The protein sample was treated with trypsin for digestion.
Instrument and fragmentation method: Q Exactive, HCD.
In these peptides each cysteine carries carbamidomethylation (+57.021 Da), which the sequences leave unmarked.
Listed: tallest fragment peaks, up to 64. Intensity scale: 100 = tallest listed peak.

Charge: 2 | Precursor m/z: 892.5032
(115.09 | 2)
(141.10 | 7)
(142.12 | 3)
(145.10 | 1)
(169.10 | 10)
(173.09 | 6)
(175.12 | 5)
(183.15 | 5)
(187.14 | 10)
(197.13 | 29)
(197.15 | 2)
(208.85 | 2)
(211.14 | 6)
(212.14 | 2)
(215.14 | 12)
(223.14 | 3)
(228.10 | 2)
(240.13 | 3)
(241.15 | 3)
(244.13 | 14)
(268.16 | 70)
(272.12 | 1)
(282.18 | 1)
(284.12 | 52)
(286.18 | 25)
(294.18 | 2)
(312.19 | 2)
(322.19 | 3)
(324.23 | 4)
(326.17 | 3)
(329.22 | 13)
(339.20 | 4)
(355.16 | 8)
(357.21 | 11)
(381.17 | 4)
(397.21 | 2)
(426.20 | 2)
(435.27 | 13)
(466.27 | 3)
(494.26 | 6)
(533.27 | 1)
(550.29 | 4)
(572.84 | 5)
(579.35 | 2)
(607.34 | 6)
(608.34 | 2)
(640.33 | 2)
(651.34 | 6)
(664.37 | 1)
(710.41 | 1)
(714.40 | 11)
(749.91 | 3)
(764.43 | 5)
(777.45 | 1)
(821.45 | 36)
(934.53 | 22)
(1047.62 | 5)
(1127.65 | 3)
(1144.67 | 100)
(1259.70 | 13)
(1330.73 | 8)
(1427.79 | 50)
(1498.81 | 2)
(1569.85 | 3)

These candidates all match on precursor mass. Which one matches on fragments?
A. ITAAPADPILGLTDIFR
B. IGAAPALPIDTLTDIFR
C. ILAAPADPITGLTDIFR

Selected: A, ITAAPADPILGLTDIFR. b and y ions that find a matching peak: 22 for A, 6 for B and 7 for C.

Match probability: 99%
Annotation:
1144.67: y10
268.16: b3-H2O
284.12: internal-PAD
1427.79: y13
821.45: y7
197.13: b2-H2O
286.18: b3
934.53: y8
244.13: internal-TAA
1259.70: y11
329.22: a4
435.27: y3
215.14: b2
357.21: b4
714.40: y13 2+
169.10: internal-AP
187.14: a2
355.16: internal-APAD
1330.73: y12
141.10: internal-AP-CO
211.14: internal-PI
651.34: y5
173.09: internal-TA
607.34: internal-PADPIL
494.26: internal-PADPI
572.84: y10 2+
764.43: y6
183.15: internal-PI-CO
1047.62: y9
175.12: y1
324.23: internal-PIL
550.29: y4
339.20: b4-H2O
322.19: y2
240.13: internal-AAP
1569.85: y15
326.17: internal-DPI
749.91: y14 2+
1127.65: y10-NH3
1498.81: y14
397.21: internal-ADPI
640.33: b7
145.10: internal-TA-CO
533.27: y4-NH3